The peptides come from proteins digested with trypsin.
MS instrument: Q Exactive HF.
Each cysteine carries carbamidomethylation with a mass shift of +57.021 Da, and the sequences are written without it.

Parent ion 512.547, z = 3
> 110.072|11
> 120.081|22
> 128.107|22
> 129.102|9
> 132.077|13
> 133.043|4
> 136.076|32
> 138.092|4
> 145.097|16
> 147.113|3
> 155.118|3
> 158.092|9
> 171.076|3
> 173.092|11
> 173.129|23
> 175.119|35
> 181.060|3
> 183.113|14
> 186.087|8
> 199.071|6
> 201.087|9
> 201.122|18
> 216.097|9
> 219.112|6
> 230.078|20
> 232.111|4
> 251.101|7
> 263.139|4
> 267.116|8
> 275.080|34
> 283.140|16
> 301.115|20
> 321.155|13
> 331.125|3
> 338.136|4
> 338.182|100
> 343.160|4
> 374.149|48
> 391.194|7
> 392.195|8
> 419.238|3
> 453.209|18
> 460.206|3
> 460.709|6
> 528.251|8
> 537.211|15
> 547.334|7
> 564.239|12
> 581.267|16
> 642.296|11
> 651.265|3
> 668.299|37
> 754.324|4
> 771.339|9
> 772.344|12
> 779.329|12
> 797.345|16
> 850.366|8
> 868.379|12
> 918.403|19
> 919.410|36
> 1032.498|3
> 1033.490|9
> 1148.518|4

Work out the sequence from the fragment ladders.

The neutral mass of the precursor (m/z 512.547, 3+) is 1534.619 Da.

y ladder, read from the C-terminal end, beginning with water plus a proton (19.018):
y1 175.119: +156.101 = R
y2 338.182: +163.063 = Y
y3 453.209: +115.027 = D
y4 581.267: +128.058 = Q
y5 668.299: +87.032 = S
y6 797.345: +129.046 = E
y7 868.379: +71.034 = A
Going from the last y ion to the whole peptide (MH+): 667.25 = a gap (residues unknown)

b series, N-terminal end first, starting from the mass of a proton (1.007):
b2 275.080: +274.073 = tentatively C(+57.02) + N, order unknown
b3 374.149: +99.069 = V
b4 537.211: +163.062 = Y

Joining the ladders at b 537.211 and y 868.379: 131.04 = M

Combined: (274.073 Da)VYMAESQDYR. These steps give only the mass of each gap.

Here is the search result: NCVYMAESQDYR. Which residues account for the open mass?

274.073: NC(+57.02), 274.074 by calculation
Peptide mass: 1534.618 Da (calculated).

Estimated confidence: almost certain
Fragment annotation: y1 +R = 175.119; y2 +Y = 338.182; y3 +D = 453.209; y4 +Q = 581.267; y5 +S = 668.299; y6 +E = 797.345; y7 +A = 868.379; b2 +NC = 275.080; b3 +V = 374.149; b4 +Y = 537.211; y1-NH3 = 158.092; y2-NH3 = 321.155; y4-NH3 = 564.239; y6-H2O = 779.329; y7-H2O = 850.366; AE-CO internal = 173.092; AE internal = 201.087; SQ internal = 216.097; VY internal = 263.139; SQD internal = 331.125; immonium C(cam) = 133.043; immonium Y = 136.076